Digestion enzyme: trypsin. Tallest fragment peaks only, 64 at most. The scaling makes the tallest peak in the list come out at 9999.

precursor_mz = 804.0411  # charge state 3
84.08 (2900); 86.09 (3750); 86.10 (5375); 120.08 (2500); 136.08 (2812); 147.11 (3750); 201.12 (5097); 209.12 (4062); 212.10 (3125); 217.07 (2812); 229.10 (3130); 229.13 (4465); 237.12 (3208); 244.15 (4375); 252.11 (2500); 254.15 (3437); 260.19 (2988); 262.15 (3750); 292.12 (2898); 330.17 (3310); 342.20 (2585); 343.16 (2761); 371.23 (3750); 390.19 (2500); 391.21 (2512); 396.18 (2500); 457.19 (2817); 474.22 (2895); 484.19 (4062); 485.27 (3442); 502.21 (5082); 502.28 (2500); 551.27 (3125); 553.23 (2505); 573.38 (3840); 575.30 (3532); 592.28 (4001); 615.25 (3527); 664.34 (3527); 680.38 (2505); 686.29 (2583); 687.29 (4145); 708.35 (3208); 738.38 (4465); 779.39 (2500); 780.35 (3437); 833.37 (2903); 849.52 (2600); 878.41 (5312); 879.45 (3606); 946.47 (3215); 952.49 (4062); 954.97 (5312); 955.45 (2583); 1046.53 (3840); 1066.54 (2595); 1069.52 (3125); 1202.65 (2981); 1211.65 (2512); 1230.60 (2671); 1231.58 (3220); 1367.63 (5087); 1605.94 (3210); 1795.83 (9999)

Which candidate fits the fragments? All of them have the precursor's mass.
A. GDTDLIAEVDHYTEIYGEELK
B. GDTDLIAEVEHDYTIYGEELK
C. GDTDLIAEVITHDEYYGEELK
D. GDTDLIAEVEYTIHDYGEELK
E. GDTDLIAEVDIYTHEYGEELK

Answer: B

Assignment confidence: very strong, 99%
Annotation:
- y1, 147.11
- y2, 260.19
- int. TDL, 330.17
- y3-H2O, 371.23
- a5, 474.22
- b5, 502.21
- y5, 575.30
- y6, 738.38
- b14(2+), 780.35
- y8, 952.49
- y16(2+), 954.97
- y10, 1230.60
- y11, 1367.63
- y15, 1795.83